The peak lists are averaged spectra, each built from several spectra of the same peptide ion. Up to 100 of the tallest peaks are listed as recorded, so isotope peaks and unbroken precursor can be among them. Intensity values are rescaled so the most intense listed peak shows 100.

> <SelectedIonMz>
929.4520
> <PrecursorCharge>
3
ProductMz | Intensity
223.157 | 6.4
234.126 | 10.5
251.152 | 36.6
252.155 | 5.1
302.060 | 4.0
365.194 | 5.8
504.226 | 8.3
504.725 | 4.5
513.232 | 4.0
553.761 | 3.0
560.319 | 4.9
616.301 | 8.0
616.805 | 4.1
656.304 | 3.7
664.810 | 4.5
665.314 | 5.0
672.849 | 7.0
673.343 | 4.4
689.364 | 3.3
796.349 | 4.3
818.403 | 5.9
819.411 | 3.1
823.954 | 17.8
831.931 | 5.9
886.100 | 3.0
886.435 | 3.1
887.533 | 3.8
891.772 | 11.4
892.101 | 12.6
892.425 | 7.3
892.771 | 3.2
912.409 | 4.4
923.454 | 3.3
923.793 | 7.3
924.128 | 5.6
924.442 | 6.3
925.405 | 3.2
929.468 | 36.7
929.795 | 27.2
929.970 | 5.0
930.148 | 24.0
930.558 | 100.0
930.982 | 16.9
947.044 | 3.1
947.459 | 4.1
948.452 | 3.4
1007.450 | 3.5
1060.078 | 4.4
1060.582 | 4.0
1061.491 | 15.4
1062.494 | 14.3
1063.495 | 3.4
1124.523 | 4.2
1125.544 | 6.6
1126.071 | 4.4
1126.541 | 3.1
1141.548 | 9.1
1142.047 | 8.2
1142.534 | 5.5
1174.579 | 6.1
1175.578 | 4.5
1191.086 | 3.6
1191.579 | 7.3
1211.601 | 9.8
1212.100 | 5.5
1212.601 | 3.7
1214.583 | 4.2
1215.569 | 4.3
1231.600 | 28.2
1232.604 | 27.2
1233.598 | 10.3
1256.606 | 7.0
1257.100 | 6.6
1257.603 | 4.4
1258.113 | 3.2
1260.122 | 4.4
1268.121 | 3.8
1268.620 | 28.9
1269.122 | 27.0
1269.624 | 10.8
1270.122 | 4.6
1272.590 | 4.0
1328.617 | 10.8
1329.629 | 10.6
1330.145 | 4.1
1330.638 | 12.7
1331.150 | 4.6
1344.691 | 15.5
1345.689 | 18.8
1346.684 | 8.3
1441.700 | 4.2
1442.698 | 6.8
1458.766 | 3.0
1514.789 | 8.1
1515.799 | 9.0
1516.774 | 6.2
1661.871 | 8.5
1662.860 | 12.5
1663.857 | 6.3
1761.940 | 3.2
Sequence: IHNGDMQQTVFGILGIN[Deamidated]EEEQREK
ID confidence: 75%
Runners-up: IHNGDMQQ[Deamidated]TVFGILGINEEEQREK, probability 20%
Same sequence; the site is what is uncertain.
From protein: Aspartate--tRNA ligase (aspS, P21889)
Position in protein: 490-513
Fragment ions (first sequence):
  560.319 y4
  689.364 y5
  818.403 y6
  947.459 y7
  1345.689 y11
  1458.766 y12
  1515.799 y13
  1662.860 y14
  831.931 y14 2+
  1761.940 y15
  1060.078 y18 2+
  1125.544 y19 2+
  1211.601 y21 2+
  1268.620 y22 2+
  891.772 y23 3+
  251.152 b2
  365.194 b3
  796.349 b7
  924.442 b8
  513.232 b9 2+
  1124.523 b10
  1328.617 b12
  664.810 b12 2+
  1441.700 b13
  1214.583 y10-H2O
  1215.569 y10-NH3
  1174.579 y20-NH3 2+
  1260.122 y22-NH3 2+
  1007.450 b9-H2O
  504.226 b9-H2O 2+
  553.761 b10-H2O 2+
  656.304 b12-NH3 2+
  223.157 a2
  923.454 p-H2O 3+
  923.793 p-NH3 3+
  929.468 p 3+
  252.155 b2 iso1
  504.725 b9-H2O 2+ iso1
  665.314 b12 2+ iso1
  819.411 y6 iso1
  892.101 y23 3+ iso1
  892.425 y23 3+ iso2
  892.771 y23 3+ iso3
  924.128 p-NH3 3+ iso1
  929.795 p 3+ iso1
  948.452 y7 iso1
  1060.582 y18 2+ iso1
  1212.100 y21 2+ iso1
  1212.601 y21 2+ iso2
  1269.122 y22 2+ iso1
  1269.624 y22 2+ iso2
  1270.122 y22 2+ iso3
  1329.629 b12 iso1
  1330.638 b12 iso2
  1346.684 y11 iso1
  1442.698 b13 iso1
  1663.857 y14 iso1

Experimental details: The sample derives from Escherichia coli. Ion dissociation was performed by HCD.